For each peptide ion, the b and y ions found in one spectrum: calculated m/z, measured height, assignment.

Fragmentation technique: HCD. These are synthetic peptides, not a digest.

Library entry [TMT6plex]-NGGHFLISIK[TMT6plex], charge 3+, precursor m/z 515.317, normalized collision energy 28
298.161 420 b4^2
345.242 10 y4^2
371.695 999 b5^2
376.276 230 y1
428.237 869 b6^2
458.256 40 b3
484.779 220 b7^2
489.360 160 y2
528.295 90 b8^2
576.392 529 y3
595.315 170 b4
689.476 280 y4
742.383 30 b5
802.560 90 y5
855.467 20 b6
949.628 10 y6

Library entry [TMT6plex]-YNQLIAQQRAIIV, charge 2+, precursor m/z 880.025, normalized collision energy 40
231.170 350 y2
393.234 450 b1
507.276 450 b2
635.335 999 b3
672.883 360 b9^2
708.401 190 b10^2
748.419 779 b4
764.943 190 b11^2
861.503 739 b5
898.547 250 y8
932.540 390 b6
1011.631 230 y9
1060.599 140 b7
1124.715 200 y10
1366.817 160 y12

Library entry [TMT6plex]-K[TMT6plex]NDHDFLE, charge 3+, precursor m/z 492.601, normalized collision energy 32
148.060 98 y1
261.145 65 y2
408.753 250 b3^2
477.282 98 b4^2
534.796 999 b5^2
608.330 293 b6^2
664.872 33 b7^2

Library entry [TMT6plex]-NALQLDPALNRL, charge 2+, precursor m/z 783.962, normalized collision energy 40
288.203 30 y2
344.213 250 b1
402.246 20 y3
415.250 270 b2
515.330 20 y4
528.334 220 b3
586.367 10 y5
656.393 240 b4
683.420 999 y6
718.415 10 b11^2
769.477 70 b5
798.447 30 y7
884.504 340 b6
911.531 30 y8
1039.589 30 y9
1052.594 60 b8
1152.674 10 y10
1223.711 20 y11
1279.721 10 b10

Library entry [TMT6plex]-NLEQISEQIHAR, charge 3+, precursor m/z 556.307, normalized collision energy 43
175.119 270 y1
192.111 70 y3^2
246.156 200 y2
248.653 10 y4^2
344.213 549 b1
383.215 280 y3
457.297 789 b2
496.299 200 y4
586.340 999 b3
624.358 210 y5
714.398 559 b4
753.400 130 y6
827.482 40 b5
840.432 400 y7
914.514 30 b6
953.516 60 y8
1043.557 20 b7

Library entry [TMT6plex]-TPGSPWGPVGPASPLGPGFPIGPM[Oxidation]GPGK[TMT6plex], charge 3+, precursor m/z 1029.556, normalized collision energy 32
331.218 314 b1
367.707 37 y5^2
376.276 222 y1
416.233 185 y6^2
433.297 37 y2
444.744 351 y7^2
485.292 55 b3
501.286 37 y8^2
530.350 389 y3
549.813 851 y9^2
572.324 444 b4
587.371 462 y4
623.347 74 y10^2
669.377 55 b5
700.384 333 y12^2
728.895 296 y13^2
734.407 111 y5
831.460 314 y6
833.963 166 y15^2
855.456 426 b6
888.481 684 y7
912.478 666 b7
912.998 111 y17^2
990.035 37 y19^2
1001.565 92 y8
1009.530 55 b8
1098.618 999 y9
1108.599 574 b9
1165.620 370 b10
1245.686 55 y10
1302.708 74 y11
1333.710 166 b12
1399.760 92 y12
1420.742 314 b13
1456.782 74 y13
1630.879 55 b15
1687.901 55 b16

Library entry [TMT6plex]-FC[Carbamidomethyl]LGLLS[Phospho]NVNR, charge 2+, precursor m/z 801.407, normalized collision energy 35
175.119 809 y1
289.162 250 y2
377.239 999 b1
388.230 150 y3
502.273 430 y4
537.269 679 b2
650.353 519 b3
820.459 999 b5
933.543 240 b6

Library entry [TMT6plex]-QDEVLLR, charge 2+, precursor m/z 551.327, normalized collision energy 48
175.119 999 y1
288.203 90 y2
358.229 150 b1
401.287 70 y3
473.256 430 b2
500.355 110 y4
602.298 609 b3
629.398 150 y5
701.367 220 b4
744.425 30 y6
814.451 40 b5

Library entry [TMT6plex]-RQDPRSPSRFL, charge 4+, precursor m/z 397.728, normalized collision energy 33
193.639 20 b1^2
257.669 40 b2^2
294.842 20 b5^3
315.182 999 b3^2
386.271 20 b1
480.275 480 y8^2
522.303 10 y4
619.356 20 y5
706.388 30 y6

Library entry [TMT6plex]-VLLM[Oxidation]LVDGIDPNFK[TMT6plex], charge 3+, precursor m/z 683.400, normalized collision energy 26
319.197 10 y3^2
329.239 20 b1
367.724 829 y4^2
376.276 180 y1
425.237 270 y5^2
442.323 30 b2
510.290 20 y7^2
523.344 160 y2
555.407 80 b3
567.803 30 y8^2
617.337 10 y9^2
637.387 130 y3
702.442 380 b4
734.440 999 y4
815.526 410 b5
849.467 559 y5
914.595 250 b6
962.551 30 y6
1019.572 60 y7
1029.622 130 b7
1086.643 360 b8
1134.599 170 y8
1199.727 120 b9
1233.668 10 y9
1314.754 230 b10

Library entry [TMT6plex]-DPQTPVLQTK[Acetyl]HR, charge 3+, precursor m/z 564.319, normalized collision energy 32
175.119 220 y1
241.645 10 y3^2
292.169 50 y4^2
312.178 180 y2
345.197 390 b1
356.198 90 y5^2
412.741 300 y6^2
442.250 60 b2
462.275 30 y7^2
482.283 210 y3
510.801 729 y8^2
561.325 90 y9^2
570.308 799 b3
583.331 629 y4
671.356 999 b4
673.881 60 y11^2
711.390 769 y5
758.920 40 b11^2
768.409 30 b5
824.474 689 y6
867.477 330 b6
923.542 160 y7
980.561 70 b7
1020.595 390 y8
1108.620 10 b8
1121.643 30 y9
1209.668 10 b9